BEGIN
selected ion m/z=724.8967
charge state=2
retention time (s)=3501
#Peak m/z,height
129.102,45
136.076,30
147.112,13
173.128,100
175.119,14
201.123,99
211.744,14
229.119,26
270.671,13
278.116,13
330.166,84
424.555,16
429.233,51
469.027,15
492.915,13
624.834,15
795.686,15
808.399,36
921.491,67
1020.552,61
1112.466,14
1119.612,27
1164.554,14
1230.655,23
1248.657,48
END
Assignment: TVEVVLTDTSEKK
Posterior probability: 99%
Runners-up: none
Calculated monoisotopic mass: 1447.7770 Da | Mass error: +1.3 ppm | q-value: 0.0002 | Measured neutral mass: 1447.779 Da | Residues whose order the peaks leave open: T1-V2, T7-K12
Explained peaks: y_1-18 129.102, y_1 147.112, a_2 173.128, b_2 201.123, int VE 229.119, b_3 330.166, b_4 429.233, y_11^2 624.834, y_7 808.399, y_8 921.491, y_9 1020.552, y_10 1119.612, y_11-18 1230.655, y_11 1248.657

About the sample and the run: The biological source of the sample is Arabidopsis thaliana. The study asks which proteins are near the Arabidopsis FRIENDLY (FMT) protein during translation, using TurboID proximity labelling. Seedlings expressing Turbo-FMT or the Turbo-YFP control were labelled with biotin, with or without prior cycloheximide to block translation. Biotinylated proteins were purified and identified by LC-MS/MS. Recorded for this sample: material: seedlings; time: 8 days growth, 6 h biotin labelling; medium: liquid medium; extract: streptavidin-purified biotinylated proteins, on-bead trypsin digest. The proteins underwent trypsin digestion. Data were collected on Q Exactive Plus.